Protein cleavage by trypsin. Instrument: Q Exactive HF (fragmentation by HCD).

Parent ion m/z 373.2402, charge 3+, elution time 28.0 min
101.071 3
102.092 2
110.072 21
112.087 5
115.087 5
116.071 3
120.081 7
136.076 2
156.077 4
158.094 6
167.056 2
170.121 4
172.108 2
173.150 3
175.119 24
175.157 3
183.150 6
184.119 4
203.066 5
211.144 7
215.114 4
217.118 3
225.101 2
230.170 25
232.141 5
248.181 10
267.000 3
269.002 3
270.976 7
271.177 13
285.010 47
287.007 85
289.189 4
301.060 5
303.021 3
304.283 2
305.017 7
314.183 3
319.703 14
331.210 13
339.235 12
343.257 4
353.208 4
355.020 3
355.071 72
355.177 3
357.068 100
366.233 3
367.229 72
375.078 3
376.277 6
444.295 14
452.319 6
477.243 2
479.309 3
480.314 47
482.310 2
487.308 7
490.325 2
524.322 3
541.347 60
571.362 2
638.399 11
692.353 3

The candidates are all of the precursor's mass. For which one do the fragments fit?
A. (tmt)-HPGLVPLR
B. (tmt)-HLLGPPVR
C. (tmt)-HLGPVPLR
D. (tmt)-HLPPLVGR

(tmt)-HLPPLVGR, labeled D.

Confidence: 99%
Explained peaks: 175.119 y1+, 232.141 y2+, 331.210 y3+, 444.295 y4+, 541.347 y5+, 271.177 y5++, 638.399 y6+, 319.703 y6++, 367.229 b1+, 184.119 b1++, 480.314 b2+, 289.189 b3++, 158.094 y1-NH3+, 215.114 y2-NH3+, 314.183 y3-NH3+, 524.322 y5-NH3+, 339.235 a1+, 452.319 a2+, 183.150 int. LP-CO, 211.144 int. LP, 110.072 imm. H, 112.087 imm. R-NH3, 230.170 cleaved tag